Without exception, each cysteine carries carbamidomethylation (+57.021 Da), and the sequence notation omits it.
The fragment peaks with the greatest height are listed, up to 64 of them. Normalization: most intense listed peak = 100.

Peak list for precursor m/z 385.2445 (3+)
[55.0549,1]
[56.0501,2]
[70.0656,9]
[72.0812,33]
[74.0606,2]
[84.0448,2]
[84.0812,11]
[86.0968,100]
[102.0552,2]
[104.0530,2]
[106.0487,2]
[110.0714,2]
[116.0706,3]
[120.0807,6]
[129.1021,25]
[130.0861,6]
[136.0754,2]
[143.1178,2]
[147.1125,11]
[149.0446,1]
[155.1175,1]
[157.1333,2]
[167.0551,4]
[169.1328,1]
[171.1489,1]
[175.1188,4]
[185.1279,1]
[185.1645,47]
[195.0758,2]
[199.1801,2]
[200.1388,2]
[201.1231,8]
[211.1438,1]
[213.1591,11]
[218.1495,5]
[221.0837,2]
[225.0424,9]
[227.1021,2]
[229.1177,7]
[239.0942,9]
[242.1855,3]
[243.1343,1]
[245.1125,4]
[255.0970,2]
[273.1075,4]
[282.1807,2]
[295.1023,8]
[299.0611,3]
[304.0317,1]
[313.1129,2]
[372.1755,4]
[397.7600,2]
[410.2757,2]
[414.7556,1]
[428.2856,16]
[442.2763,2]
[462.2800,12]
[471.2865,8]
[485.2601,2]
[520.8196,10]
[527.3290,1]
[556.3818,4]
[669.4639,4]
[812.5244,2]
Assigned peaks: imm(P) 70.0656, imm(V) 72.0812, y1++ 74.0606, imm(E-H2O) 84.0448, imm(K-NH3) 84.0812, imm(L/I) 86.0968, imm(E) 102.0552, y1-H2O 129.1021, y1-NH3 130.0861, y1 147.1125, int(LA-CO) 157.1333, int(LA) 185.1279, a2 185.1645, y2-H2O 200.1388, y2-NH3 201.1231, int(PL) 211.1438, b2 213.1591, y2 218.1495, int(VE) 229.1177, int(LK) 242.1855, int(EE[Methyl]-CO) 245.1125, int(EE[Methyl]-H2O) 255.0970, int(EE[Methyl]) 273.1075, int(PLA) 282.1807, int(VEE[Methyl]) 372.1755, y7-H2O++ 397.7600, y4-H2O 410.2757, y4 428.2856, y8-H2O++ 462.2800, y8++ 471.2865, b4 485.2601, y9++ 520.8196, y5 556.3818, y6 669.4639, y7 812.5244
Candidates:
#1 LVEE[Methyl]LKPLAK (0.80)
#2 LVE[Methyl]ELKPLAK (0.10)
Taxon: Cryptococcus neoformans
Measured neutral mass: 1152.712 Da

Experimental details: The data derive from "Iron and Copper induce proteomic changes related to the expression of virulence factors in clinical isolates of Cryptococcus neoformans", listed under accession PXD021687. In terms of species, the sample is from Cryptococcus neoformans VNI. Conditions of this sample: strain: clinical isolate 2807 (VNI); material: cytoplasmic protein extract of yeast cells; medium: minimal medium. Digestion enzyme: trypsin. Measurements were performed with Q Exactive HF as the instrument.